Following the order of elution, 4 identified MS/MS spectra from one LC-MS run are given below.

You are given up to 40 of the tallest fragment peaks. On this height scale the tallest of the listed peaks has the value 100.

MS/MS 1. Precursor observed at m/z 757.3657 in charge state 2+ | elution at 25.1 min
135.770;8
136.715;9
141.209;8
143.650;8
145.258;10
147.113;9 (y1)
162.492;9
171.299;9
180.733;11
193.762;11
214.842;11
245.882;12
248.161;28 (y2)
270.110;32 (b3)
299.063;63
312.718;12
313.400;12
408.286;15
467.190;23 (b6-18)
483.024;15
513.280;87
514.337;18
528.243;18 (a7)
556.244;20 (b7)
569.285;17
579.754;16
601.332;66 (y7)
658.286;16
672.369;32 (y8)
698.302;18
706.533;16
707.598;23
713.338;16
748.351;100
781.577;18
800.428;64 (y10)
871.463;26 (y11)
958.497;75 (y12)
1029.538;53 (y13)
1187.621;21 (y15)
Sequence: PGDGGTASAGAAGPGAATK (almost certain, 99%)
Chemical formula: C61H100N20O25
Monoisotopic mass: 1512.7168 Da

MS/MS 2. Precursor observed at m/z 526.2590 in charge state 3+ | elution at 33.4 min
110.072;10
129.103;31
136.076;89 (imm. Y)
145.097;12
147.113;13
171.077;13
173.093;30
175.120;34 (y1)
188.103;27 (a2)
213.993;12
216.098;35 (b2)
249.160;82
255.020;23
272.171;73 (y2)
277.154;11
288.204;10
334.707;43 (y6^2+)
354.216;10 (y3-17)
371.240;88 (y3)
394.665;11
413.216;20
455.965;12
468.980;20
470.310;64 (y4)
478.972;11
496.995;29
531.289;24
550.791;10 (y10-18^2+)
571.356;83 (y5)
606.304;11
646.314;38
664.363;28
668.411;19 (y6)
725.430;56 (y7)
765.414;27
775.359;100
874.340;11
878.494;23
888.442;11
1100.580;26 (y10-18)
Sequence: NTNEYTEGPTVVPR (almost certain, 99%)
Chemical formula: C67H105N19O25
Monoisotopic mass: 1575.7529 Da

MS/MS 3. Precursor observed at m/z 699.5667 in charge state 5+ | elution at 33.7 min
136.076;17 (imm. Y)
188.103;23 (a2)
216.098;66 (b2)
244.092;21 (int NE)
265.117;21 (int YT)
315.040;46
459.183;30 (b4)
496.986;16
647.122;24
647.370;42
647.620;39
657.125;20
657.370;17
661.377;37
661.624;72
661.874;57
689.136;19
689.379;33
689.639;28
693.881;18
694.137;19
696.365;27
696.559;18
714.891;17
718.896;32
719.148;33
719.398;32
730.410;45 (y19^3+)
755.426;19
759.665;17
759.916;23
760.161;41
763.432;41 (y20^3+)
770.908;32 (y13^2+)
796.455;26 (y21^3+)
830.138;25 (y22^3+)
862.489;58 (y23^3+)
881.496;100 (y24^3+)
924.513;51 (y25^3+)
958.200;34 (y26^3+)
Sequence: NTNEYTEGPTVVPRPGLKPAPRPSTQHKHER (highly likely, 90%)
Chemical formula: C151H241N49O47
Monoisotopic mass: 3492.7974 Da

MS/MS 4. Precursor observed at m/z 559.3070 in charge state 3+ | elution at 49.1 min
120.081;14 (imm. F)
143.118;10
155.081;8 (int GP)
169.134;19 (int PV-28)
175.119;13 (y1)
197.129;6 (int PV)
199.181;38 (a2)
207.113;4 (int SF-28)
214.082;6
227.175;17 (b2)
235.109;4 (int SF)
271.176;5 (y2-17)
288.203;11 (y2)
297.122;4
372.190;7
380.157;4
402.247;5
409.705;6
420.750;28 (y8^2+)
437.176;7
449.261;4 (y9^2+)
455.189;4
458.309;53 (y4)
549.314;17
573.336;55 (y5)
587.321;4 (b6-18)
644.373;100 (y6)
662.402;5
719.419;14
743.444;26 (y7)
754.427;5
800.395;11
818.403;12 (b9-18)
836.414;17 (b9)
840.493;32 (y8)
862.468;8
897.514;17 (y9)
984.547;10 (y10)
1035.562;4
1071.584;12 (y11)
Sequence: LLGSSFSSGPVADGIIR (almost certain, 99%)
Chemical formula: C74H122N20O24
Monoisotopic mass: 1674.8941 Da

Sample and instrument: Sample from Homo sapiens. The protease here was trypsin. Method used for fragmentation: HCD.